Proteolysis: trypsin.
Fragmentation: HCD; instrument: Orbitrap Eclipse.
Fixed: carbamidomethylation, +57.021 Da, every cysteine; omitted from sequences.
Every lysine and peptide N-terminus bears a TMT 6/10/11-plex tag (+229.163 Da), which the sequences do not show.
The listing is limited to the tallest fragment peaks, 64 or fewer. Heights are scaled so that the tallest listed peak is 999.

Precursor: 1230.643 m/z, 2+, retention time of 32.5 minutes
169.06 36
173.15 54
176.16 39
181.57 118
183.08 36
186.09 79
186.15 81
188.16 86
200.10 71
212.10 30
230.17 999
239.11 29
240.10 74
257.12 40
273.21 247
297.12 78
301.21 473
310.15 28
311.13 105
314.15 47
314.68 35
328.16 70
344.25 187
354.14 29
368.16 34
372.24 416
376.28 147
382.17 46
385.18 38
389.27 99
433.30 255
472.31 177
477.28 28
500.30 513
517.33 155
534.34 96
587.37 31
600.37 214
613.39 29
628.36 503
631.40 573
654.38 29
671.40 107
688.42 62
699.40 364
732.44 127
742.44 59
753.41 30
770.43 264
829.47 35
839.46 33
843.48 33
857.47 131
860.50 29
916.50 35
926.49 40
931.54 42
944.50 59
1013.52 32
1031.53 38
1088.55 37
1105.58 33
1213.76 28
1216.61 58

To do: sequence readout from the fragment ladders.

The neutral mass is 2459.271 Da for the 2+ precursor at m/z 1230.643.

Take water plus a proton (19.018) as the start and read the y series from the C-terminus:
y1 376.28: +357.26 = K(+229.16)
y2 433.30: +57.02 = G
y3 534.34: +101.04 = T
y4 631.40: +97.06 = P
y5 732.44: +101.04 = T
y6 860.50: +128.06 = Q
y7 931.54: +71.04 = A
From the end of the y ladder to the whole peptide (MH+): 1528.74 = a stretch of undetermined residues

For the b series, read from the N-terminus and start from a proton (1.007):
b1 301.21: +300.20 = A with the terminal +229.16
b2 372.24: +71.03 = A
b3 500.30: +128.06 = Q
b4 628.36: +128.06 = Q
b5 699.40: +71.04 = A
b6 770.43: +71.03 = A
b7 857.47: +87.04 = S
b8 944.50: +87.03 = S
b9 1031.53: +87.03 = S
b10 1088.55: +57.02 = G
b11 1216.61: +128.06 = Q

Across the two ladders, b 1216.61 to the complement of y 931.54: 313.14 = a stretch of undetermined residues

From these steps alone: AAQQAASSSGQ<gap 313.14>AQTPTGK.

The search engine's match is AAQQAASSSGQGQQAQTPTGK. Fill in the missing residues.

313.14 = GQQ (calculated 313.139)
Total: 2459.277 Da calculated, 2459.271 Da from the precursor.

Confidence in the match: confident
Assignments: 186.09 (internal GQ), 200.10 (internal AQ), 230.17 (whole tag), 257.12 (internal QQ), 273.21 (a1), 301.21 (b1), 314.15 (internal QGQ), 328.16 (internal AQQ), 344.25 (a2), 372.24 (b2), 376.28 (y1), 385.18 (internal GQQA), 433.30 (y2), 472.31 (a3), 500.30 (b3), 534.34 (y3), 600.37 (a4), 613.39 (y4-18), 628.36 (b4), 631.40 (y4), 671.40 (a5), 699.40 (b5), 732.44 (y5), 742.44 (a6), 753.41 (b6-17), 770.43 (b6), 829.47 (a7), 839.46 (b7-18), 843.48 (y6-17), 857.47 (b7), 860.50 (y6), 916.50 (a8), 926.49 (b8-18), 931.54 (y7), 944.50 (b8), 1013.52 (b9-18), 1031.53 (b9), 1088.55 (b10), 1216.61 (b11)